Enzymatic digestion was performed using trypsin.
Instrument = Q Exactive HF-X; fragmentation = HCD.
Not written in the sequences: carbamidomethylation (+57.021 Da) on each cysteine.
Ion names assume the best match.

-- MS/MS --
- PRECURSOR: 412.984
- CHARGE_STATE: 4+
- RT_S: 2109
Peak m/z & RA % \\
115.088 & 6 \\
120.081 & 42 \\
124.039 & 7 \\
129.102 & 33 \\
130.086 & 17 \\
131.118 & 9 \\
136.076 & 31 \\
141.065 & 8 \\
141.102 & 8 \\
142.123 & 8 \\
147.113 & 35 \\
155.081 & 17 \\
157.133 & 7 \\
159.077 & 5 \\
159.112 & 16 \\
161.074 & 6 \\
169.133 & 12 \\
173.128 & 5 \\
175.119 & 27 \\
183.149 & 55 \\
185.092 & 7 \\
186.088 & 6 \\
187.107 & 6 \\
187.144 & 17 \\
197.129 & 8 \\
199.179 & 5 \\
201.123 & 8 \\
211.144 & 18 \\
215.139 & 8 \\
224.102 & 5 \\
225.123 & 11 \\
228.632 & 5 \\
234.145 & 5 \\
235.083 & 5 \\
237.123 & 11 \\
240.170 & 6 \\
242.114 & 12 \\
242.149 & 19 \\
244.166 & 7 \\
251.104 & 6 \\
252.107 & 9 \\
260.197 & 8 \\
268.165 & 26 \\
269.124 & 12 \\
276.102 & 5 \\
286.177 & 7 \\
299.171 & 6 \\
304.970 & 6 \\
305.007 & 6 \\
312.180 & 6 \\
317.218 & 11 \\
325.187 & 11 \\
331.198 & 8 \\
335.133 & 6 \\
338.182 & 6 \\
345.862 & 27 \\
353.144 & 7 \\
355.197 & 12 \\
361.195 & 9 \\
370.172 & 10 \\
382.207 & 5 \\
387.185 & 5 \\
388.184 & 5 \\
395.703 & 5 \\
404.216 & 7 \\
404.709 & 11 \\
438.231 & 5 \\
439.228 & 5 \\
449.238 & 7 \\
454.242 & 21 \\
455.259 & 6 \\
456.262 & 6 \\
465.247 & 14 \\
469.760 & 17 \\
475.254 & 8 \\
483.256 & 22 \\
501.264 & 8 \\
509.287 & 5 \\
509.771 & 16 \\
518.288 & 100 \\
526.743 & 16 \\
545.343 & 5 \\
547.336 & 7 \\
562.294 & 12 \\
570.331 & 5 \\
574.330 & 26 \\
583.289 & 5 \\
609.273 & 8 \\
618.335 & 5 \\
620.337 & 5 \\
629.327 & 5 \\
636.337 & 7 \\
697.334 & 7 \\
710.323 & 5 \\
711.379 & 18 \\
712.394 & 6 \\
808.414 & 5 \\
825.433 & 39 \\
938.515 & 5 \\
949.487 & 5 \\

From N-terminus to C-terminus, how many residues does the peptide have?
Its length is 15 residues.

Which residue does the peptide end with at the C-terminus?
It is lysine (K).

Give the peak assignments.
* 147.113 = y1 +K
* 234.145 = y2 +S
* 331.198 = y3 +P
* 574.330 = y5 +SR
* 711.379 = y6 +H
* 825.433 = y7 +N
* 469.760 = y8^2 +I
* 518.288 = y9^2 +P
* 345.862 = y9^3
* 242.149 = b2 +IQ
* 299.171 = b3 +G
* 501.264 = b5 +TT
* 129.102 = y1-H2O
* 130.086 = y1-NH3
* 808.414 = y7-NH3
* 404.216 = y7-H2O^2
* 404.709 = y7-NH3^2
* 509.287 = y9-H2O^2
* 509.771 = y9-NH3^2
* 225.123 = b2-NH3
* 382.207 = b4-H2O
* 483.256 = b5-H2O
* 325.187 = int PIN
* 388.184 = int QGTT

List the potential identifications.
* IQGTTIPINHSRPSK (confidence 0.99)

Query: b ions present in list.
b2, b3 and b5.

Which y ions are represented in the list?
y1, y2, y3, y5, y6, y7, y8 and y9.